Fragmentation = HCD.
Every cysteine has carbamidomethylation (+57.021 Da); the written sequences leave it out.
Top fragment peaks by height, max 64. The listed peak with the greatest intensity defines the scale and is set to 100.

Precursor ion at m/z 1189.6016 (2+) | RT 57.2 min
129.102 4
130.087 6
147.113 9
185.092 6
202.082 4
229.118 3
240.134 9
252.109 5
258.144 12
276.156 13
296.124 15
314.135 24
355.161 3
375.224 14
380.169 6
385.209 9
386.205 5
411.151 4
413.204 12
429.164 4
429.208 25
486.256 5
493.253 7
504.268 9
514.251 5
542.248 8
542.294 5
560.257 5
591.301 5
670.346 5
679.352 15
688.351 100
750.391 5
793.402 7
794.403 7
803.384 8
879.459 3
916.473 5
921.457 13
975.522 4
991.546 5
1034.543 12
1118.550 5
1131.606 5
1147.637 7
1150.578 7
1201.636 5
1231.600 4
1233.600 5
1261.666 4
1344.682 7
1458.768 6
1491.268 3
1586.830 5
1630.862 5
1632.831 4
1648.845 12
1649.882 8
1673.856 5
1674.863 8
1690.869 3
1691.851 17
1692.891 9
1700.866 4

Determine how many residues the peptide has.
It has 21 residues.

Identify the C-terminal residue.
The residue is lysine (K).

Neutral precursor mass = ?
The value is 2377.189 Da, the product of (m/z − 1.00728) and 2.

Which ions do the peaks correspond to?
ion	m/z
y1-H2O	129.102
y1-NH3	130.087
y1	147.113
PS internal	185.092
NS internal	202.082
LD internal	229.118
HN internal	252.109
y2-H2O	258.144
y2	276.156
PSE-H2O internal	296.124
PSE internal	314.135
b3-NH3	355.161
y3	375.224
HNQ internal	380.169
LDPS internal	413.204
DPSE internal	429.164
b4	429.208
y4-H2O	486.256
LHNQ internal	493.253
y4	504.268
PSEVE internal	542.248
b5	542.294
y5	591.301
y6-H2O	670.346
b6	679.352
y6	688.351
b7	793.402
y7	803.384
y8	916.473
b8	921.457
b9	1034.543
b10	1147.637
y11	1231.600
b11	1261.666
y12	1344.682
b15-NH3	1673.856
b15-NH3 isotope	1674.863
b15	1690.869

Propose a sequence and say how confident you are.
[Carbamyl]-SLQGLHNQLLNSNLDPSEVEK (high)

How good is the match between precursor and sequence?
The computed m/z is 1189.6010; the error is therefore +0.5 ppm.

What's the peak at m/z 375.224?
The identity of the m/z 375.224 peak is y3: the last 3 residues (VEK), charge 1+.

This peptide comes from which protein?
Valine--tRNA ligase (VARS1, P26640), residues 881 to 901.